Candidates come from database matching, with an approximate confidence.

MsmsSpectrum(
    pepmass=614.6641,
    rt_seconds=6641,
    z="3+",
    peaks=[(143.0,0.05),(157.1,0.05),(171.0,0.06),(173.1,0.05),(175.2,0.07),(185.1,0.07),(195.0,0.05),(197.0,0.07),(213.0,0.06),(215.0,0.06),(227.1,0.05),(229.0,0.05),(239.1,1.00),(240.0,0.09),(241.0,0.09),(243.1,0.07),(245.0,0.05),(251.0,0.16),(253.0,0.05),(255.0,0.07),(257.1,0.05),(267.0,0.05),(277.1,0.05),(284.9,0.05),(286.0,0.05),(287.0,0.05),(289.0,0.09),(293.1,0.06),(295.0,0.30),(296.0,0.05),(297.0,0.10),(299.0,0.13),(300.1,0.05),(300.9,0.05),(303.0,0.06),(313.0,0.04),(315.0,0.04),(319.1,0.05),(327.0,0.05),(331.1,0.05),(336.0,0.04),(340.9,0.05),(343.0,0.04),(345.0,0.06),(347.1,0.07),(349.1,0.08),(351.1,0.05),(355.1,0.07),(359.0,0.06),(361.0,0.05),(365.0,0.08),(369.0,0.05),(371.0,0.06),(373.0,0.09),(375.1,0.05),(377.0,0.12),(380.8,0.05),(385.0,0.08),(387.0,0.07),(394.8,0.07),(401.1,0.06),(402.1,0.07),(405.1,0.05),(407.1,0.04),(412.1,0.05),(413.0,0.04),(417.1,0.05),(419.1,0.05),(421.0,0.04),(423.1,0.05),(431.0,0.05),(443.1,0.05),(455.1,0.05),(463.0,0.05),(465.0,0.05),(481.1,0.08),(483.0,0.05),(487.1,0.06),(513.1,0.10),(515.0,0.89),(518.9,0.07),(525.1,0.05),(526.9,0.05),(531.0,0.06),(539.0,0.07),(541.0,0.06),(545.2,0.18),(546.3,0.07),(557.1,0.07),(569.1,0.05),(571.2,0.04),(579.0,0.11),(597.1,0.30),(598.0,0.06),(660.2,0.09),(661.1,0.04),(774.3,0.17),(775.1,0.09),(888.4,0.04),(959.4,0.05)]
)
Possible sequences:
- VAIQEEITALNDE(me)LNR: 35%
Precursor neutral mass: 1840.970 Da
Peak identities:
mz,ion
171.0,b(2)
175.2,y(1)
289.0,y(2)
402.1,y(3)
412.1,b(4)
513.1,a(5)
545.2,y(4)
546.3,y(4) iso1
660.2,y(5)
661.1,y(5) iso1
774.3,y(6)
775.1,y(6) iso1

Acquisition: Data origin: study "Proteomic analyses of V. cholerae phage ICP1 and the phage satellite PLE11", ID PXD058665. The study covers Vibrio cholerae O1 biovar El Tor str. N16961 and Vibrio phage ICP1_2006_E. The sample: strain: ICP1_2006_Dha_E deltaCRISPR deltacas2-3; material: purified ICP1 virions; genotype: PLE-negative host; treatment: infection with ICP1_2006_Dha_E deltaCRISPR deltacas2-3 at MOI 2.5. Cleaved with trypsin. MS instrument: Orbitrap Fusion Lumos | fragmentation: HCD. The fragment scans are low resolution (about ±0.5 m/z).